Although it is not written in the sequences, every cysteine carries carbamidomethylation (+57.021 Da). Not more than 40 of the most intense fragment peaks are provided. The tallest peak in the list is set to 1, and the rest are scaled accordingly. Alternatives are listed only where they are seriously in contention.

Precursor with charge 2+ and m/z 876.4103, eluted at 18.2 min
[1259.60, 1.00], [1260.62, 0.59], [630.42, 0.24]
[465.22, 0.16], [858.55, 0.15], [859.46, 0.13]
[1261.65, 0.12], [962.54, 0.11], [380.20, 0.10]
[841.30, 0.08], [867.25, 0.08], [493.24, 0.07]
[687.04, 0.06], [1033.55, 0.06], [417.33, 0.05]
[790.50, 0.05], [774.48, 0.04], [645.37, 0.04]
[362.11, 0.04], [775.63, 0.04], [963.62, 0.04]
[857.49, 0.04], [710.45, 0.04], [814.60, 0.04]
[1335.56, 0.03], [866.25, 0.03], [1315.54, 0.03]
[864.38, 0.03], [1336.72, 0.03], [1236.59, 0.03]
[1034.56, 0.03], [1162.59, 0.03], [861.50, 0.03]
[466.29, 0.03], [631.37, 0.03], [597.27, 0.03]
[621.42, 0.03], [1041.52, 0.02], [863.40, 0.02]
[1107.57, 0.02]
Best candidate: YTDIPEASTEEVNQR
ID confidence: very strong, 99%
Formula: C73H114N20O30 | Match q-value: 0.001 | Source protein: Large ribosomal subunit protein mL43 (LINF_310022800, A0A6L0XVW8) | Residues: 167-181 | Protein's organism: Leishmania infantum | Stretches of unproven order: Y1-D3, S8-T9, N13-R15
Annotated peaks: 1259.60 (y11); 1260.62 (y11 M+1); 630.42 (y11^2); 465.22 (a4); 858.55 (y7-NH3); 962.54 (y8); 380.20 (b3); 493.24 (b4); 687.04 (y12^2); 1033.55 (y9); 417.33 (y3); 790.50 (b7); 774.48 (y6); 645.37 (y5); 362.11 (b3-H2O); 963.62 (y8 M+1); 857.49 (y7-H2O); 1335.56 (b12); 1336.72 (b12 M+1); 1236.59 (b11); 1034.56 (y9 M+1); 1162.59 (y10); 1107.57 (b10)

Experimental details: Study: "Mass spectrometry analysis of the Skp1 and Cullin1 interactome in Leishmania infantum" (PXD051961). The specimen is from Leishmania infantum. Recorded for this sample: material: promastigote cells; genotype: 3xmyc-mCherry::CUL1 tagged; treatment: anti-myc pull-down, bait CUL1; extract: anti-myc immunoprecipitate, on-bead tryptic digest. Proteins were subjected to digestion with trypsin. The spectra come from LTQ Orbitrap Velos, and fragmentation was by CID. Fragment tolerance: 0.5 m/z.